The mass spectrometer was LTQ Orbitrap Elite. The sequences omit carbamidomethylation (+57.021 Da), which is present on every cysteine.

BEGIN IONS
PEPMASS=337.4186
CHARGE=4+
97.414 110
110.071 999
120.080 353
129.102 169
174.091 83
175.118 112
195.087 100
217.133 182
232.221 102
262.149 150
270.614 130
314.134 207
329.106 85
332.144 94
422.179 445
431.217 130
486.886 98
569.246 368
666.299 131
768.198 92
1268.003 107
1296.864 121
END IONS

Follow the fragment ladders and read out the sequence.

A precursor at m/z 337.4186 with charge 4+ means a neutral mass of 1345.645 Da.

y ladder, starting at 19.018 for water plus a proton, read from the C-terminus:
y1 175.118: +156.100 = R
y2 262.149: +87.031 = S
y3 422.179: +160.030 = C(+57.02)
y4 569.246: +147.067 = F
y5 666.299: +97.053 = P
End of the y ladder to MH+: 680.35 = a stretch of undetermined residues

b series read N-terminus first; origin at a proton (1.007):
b2 195.087: +194.080 = a gap consistent with G + H
b3 332.144: +137.057 = H
b4 431.217: +99.073 = V

Given the precursor mass, the b ion at 431.217 and the y ion at 666.299 break bonds that are 250.14 apart: a gap consistent with H + L/I

These steps get as far as <gap 194.080>HV<gap 250.14>PFCSR, leaving the gaps open.

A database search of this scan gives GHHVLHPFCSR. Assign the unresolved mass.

- GH: calculated 194.080, observed 194.080
- LH: calculated 250.143, observed 250.14
Calculated mass 1345.646 Da; observed 1345.645 Da.

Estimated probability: 99%
Identified fragments: H immonium 110.07, F immonium 120.08, y1 175.12, b2 195.09, y2 262.15, b3-H2O 314.13, b3 332.14, y3 422.18, b4 431.22, y4 569.25, y5 666.30